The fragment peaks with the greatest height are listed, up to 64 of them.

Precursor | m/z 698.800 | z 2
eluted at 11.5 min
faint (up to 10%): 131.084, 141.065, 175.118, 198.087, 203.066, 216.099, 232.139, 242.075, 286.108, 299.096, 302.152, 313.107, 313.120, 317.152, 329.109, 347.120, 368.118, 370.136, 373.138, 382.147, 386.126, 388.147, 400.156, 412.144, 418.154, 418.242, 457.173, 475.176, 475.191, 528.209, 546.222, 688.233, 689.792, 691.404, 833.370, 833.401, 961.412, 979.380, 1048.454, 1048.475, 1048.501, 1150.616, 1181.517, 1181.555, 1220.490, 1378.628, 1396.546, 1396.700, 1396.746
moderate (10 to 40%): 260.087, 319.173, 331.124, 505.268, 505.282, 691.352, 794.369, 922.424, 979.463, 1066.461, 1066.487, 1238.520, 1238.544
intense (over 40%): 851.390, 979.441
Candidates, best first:
1) ASGDSGAGCWSVSGR - 0.99
Formula: C55H85N19O22S
Bond coverage: 13 of 14
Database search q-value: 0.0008
Observed mass: 1395.585 Da
Order not shown by the fragments: A1-S2
Marked peaks: 851.39 y8+ | 979.44 y10+ | 922.42 y9+ | 1066.46 y11+ | 691.35 y6+ | 260.09 internal SGD | 794.37 y7+ | 319.17 y3+ | 1238.52 y13+ | 505.27 y5+ | 331.12 b4+ | 418.24 y4+ | 1181.52 y12+ | 457.17 b6-H2O+ | 689.79 precursor-H2O++ | 546.22 b7+ | 528.21 b7-H2O+ | 198.09 b3-H2O+ | 232.14 y2+ | 242.08 internal SGD-H2O | 418.15 b5+ | 475.18 b6+ | 347.12 internal GCW | 1048.45 y11-H2O+ | 216.10 b3+ | 131.08 a2+ | 833.37 y8-H2O+ | 1220.49 y13-H2O+ | 203.07 internal DS | 175.12 y1+ | 961.41 y10-H2O+ | 313.12 b4-H2O+ | 141.07 b2-H2O+ | 688.23 b9-H2O+

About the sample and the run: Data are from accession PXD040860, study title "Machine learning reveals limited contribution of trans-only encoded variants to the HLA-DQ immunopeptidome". Organism: Homo sapiens. The peptides were analyzed without enzymatic digestion. Measured on TripleTOF 5600.